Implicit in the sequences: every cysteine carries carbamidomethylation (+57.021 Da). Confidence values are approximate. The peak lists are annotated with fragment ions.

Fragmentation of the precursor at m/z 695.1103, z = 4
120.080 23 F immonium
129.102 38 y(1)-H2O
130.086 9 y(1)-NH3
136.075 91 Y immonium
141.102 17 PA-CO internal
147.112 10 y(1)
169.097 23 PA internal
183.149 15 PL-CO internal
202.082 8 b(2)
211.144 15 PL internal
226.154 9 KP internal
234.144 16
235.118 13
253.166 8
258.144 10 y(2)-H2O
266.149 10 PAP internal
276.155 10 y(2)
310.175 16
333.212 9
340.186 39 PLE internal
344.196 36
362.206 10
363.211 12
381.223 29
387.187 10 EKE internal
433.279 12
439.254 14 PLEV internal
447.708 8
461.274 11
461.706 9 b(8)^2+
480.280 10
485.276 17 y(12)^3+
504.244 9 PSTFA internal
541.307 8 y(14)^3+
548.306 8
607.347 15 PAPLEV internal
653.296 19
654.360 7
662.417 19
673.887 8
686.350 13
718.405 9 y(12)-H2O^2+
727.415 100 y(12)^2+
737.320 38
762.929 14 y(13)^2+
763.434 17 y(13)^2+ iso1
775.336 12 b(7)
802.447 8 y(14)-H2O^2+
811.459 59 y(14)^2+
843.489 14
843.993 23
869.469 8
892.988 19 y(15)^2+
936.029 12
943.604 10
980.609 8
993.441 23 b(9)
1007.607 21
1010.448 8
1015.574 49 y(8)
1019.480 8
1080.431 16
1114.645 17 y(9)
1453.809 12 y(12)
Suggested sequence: SNCKPSTFAYPAPLEVPKEKEKEK
Est. probability: 90%
Modifications: only the fixed ones
Formula: C124H197N31O39S
Calculated monoisotopic mass: 2776.4106 Da
Matched intensity: 64%
Source protein: 26S proteasome non-ATPase regulatory subunit 1 (PSMD1, Q99460)
Residues: 804-827
Protein's organism: Homo sapiens
Observed mass: 2776.412 Da
Residues the ladder does not order: S1-N2, C3-T7, P13-E15, P17-K22

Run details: The biological material was derived from Homo sapiens. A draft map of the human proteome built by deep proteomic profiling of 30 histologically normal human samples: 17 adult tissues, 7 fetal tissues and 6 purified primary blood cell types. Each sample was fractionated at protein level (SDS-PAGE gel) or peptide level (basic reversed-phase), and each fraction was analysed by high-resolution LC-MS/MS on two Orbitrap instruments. Sample details: clinical group: histologically normal; time: fetal; material: testis; extract: basic reversed-phase peptide fractionation; method: basic reversed-phase fractionation, LTQ Orbitrap Elite; fraction: 04. Cleavage enzyme: trypsin. Fragmentation: HCD.